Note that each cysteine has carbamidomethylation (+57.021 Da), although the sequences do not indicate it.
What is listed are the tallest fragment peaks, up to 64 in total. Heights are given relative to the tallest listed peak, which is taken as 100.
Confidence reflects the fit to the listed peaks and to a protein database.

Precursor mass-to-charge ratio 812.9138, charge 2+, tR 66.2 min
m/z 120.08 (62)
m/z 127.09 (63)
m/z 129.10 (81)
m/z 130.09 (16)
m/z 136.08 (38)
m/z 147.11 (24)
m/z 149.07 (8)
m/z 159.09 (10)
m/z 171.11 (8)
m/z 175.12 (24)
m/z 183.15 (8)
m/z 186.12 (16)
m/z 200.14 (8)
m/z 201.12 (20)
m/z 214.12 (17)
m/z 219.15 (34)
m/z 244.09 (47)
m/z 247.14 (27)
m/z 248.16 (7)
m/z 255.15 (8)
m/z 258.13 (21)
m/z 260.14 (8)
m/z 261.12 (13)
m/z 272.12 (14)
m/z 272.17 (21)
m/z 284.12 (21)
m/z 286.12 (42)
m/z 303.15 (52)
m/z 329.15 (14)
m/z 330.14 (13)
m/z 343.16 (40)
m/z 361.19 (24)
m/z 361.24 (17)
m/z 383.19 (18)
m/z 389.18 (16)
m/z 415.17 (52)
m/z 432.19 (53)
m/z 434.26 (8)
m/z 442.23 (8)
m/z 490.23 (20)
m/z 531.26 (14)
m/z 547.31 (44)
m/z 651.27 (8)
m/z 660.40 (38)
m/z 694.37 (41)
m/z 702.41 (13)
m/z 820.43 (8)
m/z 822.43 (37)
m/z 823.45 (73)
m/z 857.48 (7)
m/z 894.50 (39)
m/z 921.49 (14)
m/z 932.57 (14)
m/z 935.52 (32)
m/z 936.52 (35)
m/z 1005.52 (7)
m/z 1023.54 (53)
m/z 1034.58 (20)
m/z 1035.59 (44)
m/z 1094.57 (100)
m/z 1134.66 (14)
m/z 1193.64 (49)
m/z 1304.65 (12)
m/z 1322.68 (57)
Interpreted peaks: y1 = 147.11, y3 = 361.24, y5 = 547.31, y6 = 660.40, y7 = 823.45, y8 = 894.50, y9 = 1023.54, y10 = 1094.57, y11 = 1193.64, y12 = 1322.68, b2 = 303.15, b3 = 432.19, b4 = 531.26, y1-H2O = 129.10, y1-NH3 = 130.09, y9-H2O = 1005.52, b2-NH3 = 286.12, b3-NH3 = 415.17, internal VA = 171.11, internal AEA = 272.12, imm. Y = 136.08
Match: MK(+43.01)EVAEAYLGETIK
Confidence in the match: 90%
Mods: carbamylation on K2; Molecular formula: C71H117N17O24S; Calculated monoisotopic mass: 1623.8178 Da; Error: -2.9 ppm; Bonds covered: 10 of 13; Species: Dreissena polymorpha; Measured neutral mass: 1623.813 Da

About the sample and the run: Sample source (organism): Dreissena polymorpha. The enzyme used for digestion was trypsin. The spectra were recorded on Q Exactive.